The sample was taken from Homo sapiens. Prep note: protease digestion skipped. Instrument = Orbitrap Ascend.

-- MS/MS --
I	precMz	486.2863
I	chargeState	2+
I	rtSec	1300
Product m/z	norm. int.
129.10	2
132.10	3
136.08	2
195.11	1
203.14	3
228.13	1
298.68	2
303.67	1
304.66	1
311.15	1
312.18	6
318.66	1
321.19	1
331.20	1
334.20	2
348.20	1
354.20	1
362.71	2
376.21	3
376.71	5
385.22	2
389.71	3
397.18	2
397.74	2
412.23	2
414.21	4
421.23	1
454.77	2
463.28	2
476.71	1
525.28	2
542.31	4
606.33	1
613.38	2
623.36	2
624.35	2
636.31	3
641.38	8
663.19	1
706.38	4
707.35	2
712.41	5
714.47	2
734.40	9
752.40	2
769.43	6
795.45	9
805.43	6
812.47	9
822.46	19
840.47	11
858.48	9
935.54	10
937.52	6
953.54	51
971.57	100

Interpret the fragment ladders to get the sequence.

The neutral mass is 970.558 Da for the 2+ precursor at m/z 486.2863.

Reading the y ions from the C-terminus, with water plus a proton (19.018) as the start:
y1 132.10: +113.08 = L/I
y2 203.14: +71.04 = A
y3 331.20: +128.06 = Q
y ion 714.47: +383.27 = a gap, not read here
Intact peptide (MH+) less the final y ion: 257.10 = maybe E + Q; order not shown

b-ion series, N-terminus onward, starting at 1.007 (a proton):
b ion 414.21: +413.20 = a gap, not read here
b ion 542.31: +128.10 = K
b ion 641.38: +99.07 = V
b ion 769.43: +128.05 = Q
b ion 840.47: +71.04 = A
MH+ minus water minus the last b ion: 113.08 = L/I

Across the two ladders, b 414.21 to the complement of y 714.47: 156.11 = R

Together the steps give (257.10 Da)RKVQAL, with each open stretch written as its mass. L = Leu or Ile.

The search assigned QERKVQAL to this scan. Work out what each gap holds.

257.10: QE, 257.101 by calculation
Its calculated mass is 970.556 Da, and the precursor gives 970.558.

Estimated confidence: 99%
Ions assigned: 971.57 [prec]; 822.46 [b7-H2O]; 840.47 [b7]; 812.47 [a7]; 641.38 [b5]; 312.18 [b5-H2O^2]; 769.43 [b6]; 376.71 [b6-NH3^2]; 414.21 [b3]; 542.31 [b4]; 376.21 [b6-H2O^2]; 203.14 [y2]; 132.10 [y1]; 623.36 [b5-H2O]; 412.23 [b7-NH3^2]; 624.35 [b5-NH3]; 525.28 [b4-NH3]; 714.47 [y6]; 397.18 [b3-NH3]; 752.40 [b6-NH3]; 385.22 [b6^2]; 613.38 [a5]; 331.20 [y3]; 321.19 [b5^2]